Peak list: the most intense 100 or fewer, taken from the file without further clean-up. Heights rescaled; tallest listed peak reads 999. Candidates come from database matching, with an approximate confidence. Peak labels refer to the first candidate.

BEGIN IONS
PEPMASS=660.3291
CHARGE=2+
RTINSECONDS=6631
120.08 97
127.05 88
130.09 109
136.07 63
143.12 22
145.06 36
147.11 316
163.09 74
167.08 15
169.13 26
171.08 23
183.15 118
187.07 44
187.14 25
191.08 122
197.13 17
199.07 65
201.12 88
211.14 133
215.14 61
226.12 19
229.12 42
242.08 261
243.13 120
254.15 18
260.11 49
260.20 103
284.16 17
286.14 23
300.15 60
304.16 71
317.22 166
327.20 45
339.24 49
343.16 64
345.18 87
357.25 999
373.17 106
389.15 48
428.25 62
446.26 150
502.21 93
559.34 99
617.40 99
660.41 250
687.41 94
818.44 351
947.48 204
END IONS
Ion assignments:
m/z 130.09: y1-17
m/z 145.06: b1
m/z 147.11: y1
m/z 187.07: internal EG
m/z 201.12: internal DL-28
m/z 215.14: internal LE-28
m/z 229.12: internal DL
m/z 242.08: b2-18
m/z 243.13: internal LE
m/z 260.11: internal MQ
m/z 260.20: y2
m/z 300.15: internal IEG
m/z 317.22: y3
m/z 345.18: a3
m/z 373.17: b3
m/z 389.15: internal EMQ
m/z 428.25: y4-18
m/z 446.26: y4
m/z 502.21: b4
m/z 559.34: y5
m/z 687.41: y6
m/z 818.44: y7
m/z 947.48: y8
Ranked matches:
1. (carb)-TDLEMQIEGLK, 90%
PTMs: carbamylation on the N-terminus | Precursor mass error: -0.2 ppm | Bonds covered: 9 of 10 | Precursor neutral mass: 1318.644 Da | Residues the ladder does not order: D2-L3

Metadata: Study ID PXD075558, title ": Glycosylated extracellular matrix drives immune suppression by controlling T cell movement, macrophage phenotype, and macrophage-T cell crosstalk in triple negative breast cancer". The sample was obtained from Homo sapiens. The digesting enzyme was trypsin. Instrument of acquisition: Q Exactive.